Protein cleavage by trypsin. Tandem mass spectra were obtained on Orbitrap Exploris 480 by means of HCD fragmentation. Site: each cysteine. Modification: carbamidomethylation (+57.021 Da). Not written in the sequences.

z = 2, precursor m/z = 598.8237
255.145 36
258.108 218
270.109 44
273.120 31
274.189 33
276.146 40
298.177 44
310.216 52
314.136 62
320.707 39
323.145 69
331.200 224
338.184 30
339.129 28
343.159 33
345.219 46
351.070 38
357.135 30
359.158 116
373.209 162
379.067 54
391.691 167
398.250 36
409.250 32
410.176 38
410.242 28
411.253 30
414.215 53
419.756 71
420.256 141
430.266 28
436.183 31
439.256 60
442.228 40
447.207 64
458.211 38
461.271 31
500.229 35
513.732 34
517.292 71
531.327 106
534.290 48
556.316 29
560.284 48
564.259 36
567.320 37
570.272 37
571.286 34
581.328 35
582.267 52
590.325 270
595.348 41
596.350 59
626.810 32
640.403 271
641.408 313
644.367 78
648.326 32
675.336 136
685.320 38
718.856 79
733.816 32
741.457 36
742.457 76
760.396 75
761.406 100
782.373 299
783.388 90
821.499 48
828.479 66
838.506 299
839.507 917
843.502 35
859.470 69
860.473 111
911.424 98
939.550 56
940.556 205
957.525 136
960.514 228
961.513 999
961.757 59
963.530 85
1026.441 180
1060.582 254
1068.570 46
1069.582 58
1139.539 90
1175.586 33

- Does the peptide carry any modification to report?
  No reportable modification.

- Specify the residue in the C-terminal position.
  Residue: lysine (K).

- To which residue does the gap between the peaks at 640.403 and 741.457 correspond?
  The step is 101.054; threonine (T) has residue mass 101.048 and matches it.

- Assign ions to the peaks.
  331.200 is y3 +SPK | 430.266 is y4 +V | 640.403 is y6 +PL | 320.707 is y6(2+) | 741.457 is y7 +T | 838.506 is y8 +P | 419.756 is y8(2+) | 939.550 is y9 +T | 258.108 is b3 +GAE | 359.158 is b4 +T | 461.271 is y9-H2O(2+) | 590.325 is parent-NH3(2+)

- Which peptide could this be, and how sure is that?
  GAETPTPLVSPK
ID confidence: very likely, 90%